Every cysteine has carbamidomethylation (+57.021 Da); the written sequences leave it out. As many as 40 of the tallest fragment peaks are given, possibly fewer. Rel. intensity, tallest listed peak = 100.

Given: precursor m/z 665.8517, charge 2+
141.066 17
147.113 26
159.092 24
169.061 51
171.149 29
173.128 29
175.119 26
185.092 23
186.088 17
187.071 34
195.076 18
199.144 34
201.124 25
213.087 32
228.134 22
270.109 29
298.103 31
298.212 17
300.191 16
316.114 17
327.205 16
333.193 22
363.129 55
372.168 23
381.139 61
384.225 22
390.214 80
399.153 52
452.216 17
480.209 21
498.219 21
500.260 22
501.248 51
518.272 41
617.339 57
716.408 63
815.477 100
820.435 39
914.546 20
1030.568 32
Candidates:
* EGETVVVVQGWK (99%)
PTMs: none | Molecular formula: C60H95N15O19 | Precursor mass error: -3.0 ppm | Share of listed intensity explained: 72% | Cleavages seen: 10 of 11 | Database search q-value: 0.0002 | From protein: Pyruvate kinase (G0Z839) | Protein positions: 243-254 | Taxon: Madurella mycetomatis | Measured neutral mass: 1329.689 Da | Termini: one end was not made by the enzyme | Order taken from the database: E1-G2
Matched peaks:
141.066 17 ?
147.113 26 y1
159.092 24 imm W
169.061 51 b2-H2O
171.149 29 int(VV-CO)
173.128 29 int(TV-CO)
175.119 26 ?
185.092 23 ?
186.088 17 int(QG)
187.071 34 b2
195.076 18 ?
199.144 34 int(VV)
201.124 25 int(TV)
213.087 32 ?
228.134 22 int(VQ)
270.109 29 ?
298.103 31 b3-H2O
298.212 17 int(VVV)
300.191 16 int(TVV)
316.114 17 b3
327.205 16 int(VVQ)
333.193 22 y2
363.129 55 ?
372.168 23 int(QGW)
381.139 61 ?
384.225 22 int(VVQG)
390.214 80 y3
399.153 52 b4-H2O
452.216 17 ?
480.209 21 ?
498.219 21 b5-H2O
500.260 22 y4-H2O
501.248 51 y4-NH3
518.272 41 y4
617.339 57 y5
716.408 63 y6
815.477 100 y7
820.435 39 ?
914.546 20 y8
1030.568 32 ?

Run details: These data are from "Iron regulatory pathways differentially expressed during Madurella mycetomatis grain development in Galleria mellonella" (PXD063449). The sample comes from Madurella mycetomatis. Experimental condition: strain: MM55; material: mycelia; treatment: iron limitation; time: 7 days; medium: iron-deplete yeast nitrogen base with glucose and glutamine, pH 6.5; extract: SDS lysate, FASP tryptic digest. Digest: trypsin. Fragmentation was carried out by HCD, with Q Exactive as the instrument.